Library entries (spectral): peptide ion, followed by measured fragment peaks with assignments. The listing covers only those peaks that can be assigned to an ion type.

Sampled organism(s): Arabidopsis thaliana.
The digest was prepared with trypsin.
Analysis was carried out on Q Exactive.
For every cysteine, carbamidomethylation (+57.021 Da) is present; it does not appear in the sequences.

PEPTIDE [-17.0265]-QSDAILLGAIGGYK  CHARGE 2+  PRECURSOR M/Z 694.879
129.103 11 y1-H2O
130.087 4 y1-NH3
136.077 15 Imm-Y
147.113 9 y1
171.114 3 LG internal
187.072 4 DA internal
199.073 4 b2
199.182 4 IL-CO internal
227.176 3 IL internal
242.151 3 LGA internal
296.089 3 b3-H2O
310.178 5 y2
314.100 30 b3
355.237 3 LLGA internal
357.142 33 a4
367.201 8 y3
385.138 100 b4
424.221 28 y4
470.227 29 a5
498.223 52 b5
537.307 15 y5
608.345 10 y6
611.309 13 b6
665.366 72 y7
778.451 49 y8
781.407 3 b8
891.535 57 y9
How sure: very high